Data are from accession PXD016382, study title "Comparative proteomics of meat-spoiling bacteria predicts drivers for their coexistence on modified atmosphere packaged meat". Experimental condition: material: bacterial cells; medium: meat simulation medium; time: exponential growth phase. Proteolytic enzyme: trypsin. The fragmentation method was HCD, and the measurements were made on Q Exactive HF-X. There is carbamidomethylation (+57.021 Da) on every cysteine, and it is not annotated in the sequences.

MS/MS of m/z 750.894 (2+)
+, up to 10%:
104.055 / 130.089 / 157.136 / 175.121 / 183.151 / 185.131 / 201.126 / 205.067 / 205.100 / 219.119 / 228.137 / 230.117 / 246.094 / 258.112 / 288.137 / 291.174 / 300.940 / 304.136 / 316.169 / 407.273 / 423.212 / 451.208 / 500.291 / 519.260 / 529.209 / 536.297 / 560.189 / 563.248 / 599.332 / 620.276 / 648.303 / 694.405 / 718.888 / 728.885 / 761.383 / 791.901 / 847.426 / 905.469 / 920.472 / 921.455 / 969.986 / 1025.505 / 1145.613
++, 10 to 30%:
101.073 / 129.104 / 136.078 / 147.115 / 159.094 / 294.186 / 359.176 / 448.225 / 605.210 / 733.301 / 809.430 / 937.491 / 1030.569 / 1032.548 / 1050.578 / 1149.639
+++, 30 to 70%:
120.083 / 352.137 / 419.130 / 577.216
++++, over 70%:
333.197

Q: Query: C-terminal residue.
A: K, lysine.

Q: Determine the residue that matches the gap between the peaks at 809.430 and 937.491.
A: Measured gap 128.061 versus residue mass 128.059: a match to glutamine (Q).

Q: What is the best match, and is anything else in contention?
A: FGM[Oxidation]VLQDTWLFK - near certain

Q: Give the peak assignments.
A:
  147.12 y1
  294.19 y2
  407.27 y3
  694.41 y5
  809.43 y6
  937.49 y7
  1050.58 y8
  1149.64 y9
  205.10 b2
  352.14 b3
  451.21 b4
  129.10 y1-H2O
  130.09 y1-NH3
  920.47 y7-NH3
  288.14 b3-CH4SO
  500.29 b5-CH4SO
  423.21 a4
  718.89 precursor-CH4SO 2+
  304.14 internal-GM[Oxidation]V
  101.07 immonium Q
  104.06 immonium M
  120.08 immonium F
  159.09 immonium W

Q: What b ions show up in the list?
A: b2, b3 and b4.

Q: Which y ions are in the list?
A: y1, y2, y3, y5, y6, y7, y8 and y9.

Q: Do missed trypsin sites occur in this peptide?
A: No.